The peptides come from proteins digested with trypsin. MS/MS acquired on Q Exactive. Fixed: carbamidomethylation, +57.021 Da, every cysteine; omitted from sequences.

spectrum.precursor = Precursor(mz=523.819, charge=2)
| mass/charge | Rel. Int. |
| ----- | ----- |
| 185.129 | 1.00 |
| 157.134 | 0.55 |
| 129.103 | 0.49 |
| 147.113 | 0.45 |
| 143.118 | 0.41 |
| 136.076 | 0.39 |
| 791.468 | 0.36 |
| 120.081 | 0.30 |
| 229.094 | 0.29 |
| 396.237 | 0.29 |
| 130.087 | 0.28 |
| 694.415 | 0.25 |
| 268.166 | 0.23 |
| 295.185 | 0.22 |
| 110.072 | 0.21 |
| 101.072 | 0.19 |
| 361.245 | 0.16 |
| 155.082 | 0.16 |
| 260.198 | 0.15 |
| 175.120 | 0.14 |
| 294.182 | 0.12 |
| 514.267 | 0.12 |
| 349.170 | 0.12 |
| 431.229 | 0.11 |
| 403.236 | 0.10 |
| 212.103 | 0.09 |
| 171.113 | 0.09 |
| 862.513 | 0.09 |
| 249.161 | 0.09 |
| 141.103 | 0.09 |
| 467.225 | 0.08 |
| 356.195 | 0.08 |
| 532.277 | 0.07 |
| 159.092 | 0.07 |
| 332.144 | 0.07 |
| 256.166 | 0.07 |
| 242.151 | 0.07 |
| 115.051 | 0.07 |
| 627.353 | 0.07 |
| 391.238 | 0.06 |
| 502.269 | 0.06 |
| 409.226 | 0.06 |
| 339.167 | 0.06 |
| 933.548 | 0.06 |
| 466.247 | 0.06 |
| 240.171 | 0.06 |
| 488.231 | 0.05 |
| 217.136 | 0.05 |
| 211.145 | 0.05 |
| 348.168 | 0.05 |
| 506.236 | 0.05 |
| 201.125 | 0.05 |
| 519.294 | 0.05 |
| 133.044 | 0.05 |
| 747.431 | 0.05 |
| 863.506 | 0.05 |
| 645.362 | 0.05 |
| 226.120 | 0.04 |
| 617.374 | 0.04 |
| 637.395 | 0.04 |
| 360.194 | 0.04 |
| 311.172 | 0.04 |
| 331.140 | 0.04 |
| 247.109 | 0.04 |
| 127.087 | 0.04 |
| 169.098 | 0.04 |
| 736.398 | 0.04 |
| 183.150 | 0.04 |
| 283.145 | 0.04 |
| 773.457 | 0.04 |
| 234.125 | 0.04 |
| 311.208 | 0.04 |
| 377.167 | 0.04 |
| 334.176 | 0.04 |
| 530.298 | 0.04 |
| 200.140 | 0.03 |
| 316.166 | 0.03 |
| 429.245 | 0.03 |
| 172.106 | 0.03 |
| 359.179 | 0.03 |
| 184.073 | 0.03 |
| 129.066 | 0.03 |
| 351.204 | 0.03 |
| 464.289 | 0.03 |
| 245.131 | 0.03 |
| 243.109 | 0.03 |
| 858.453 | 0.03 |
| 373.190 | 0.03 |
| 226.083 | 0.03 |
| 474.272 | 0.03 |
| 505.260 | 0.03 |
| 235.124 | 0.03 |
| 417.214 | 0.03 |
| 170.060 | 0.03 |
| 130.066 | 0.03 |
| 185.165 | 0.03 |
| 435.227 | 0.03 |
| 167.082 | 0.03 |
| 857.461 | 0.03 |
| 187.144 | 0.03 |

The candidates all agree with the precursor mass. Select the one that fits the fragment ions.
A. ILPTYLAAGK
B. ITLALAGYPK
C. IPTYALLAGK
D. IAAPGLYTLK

D, which is IAAPGLYTLK. b and y ions with a match: 2 for A, 2 for B, 3 for C and 11 for D.

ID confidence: 0.90
Peak assignments: 185.129 b2; 157.134 a2; 129.103 y1-H2O; 147.113 y1; 136.076 Imm-Y; 791.468 y7; 396.237 y7(2+); 130.087 y1-NH3; 694.415 y6; 268.166 internal-PGL; 361.245 y3; 260.198 y2; 431.229 internal-PGLY; 862.513 y8; 532.277 internal-PGLYT; 256.166 b3; 933.548 y9; 645.362 internal-PGLYTL; 226.120 internal-APG; 637.395 y5; 773.457 y7-H2O; 334.176 internal-GLY; 435.227 internal-GLYT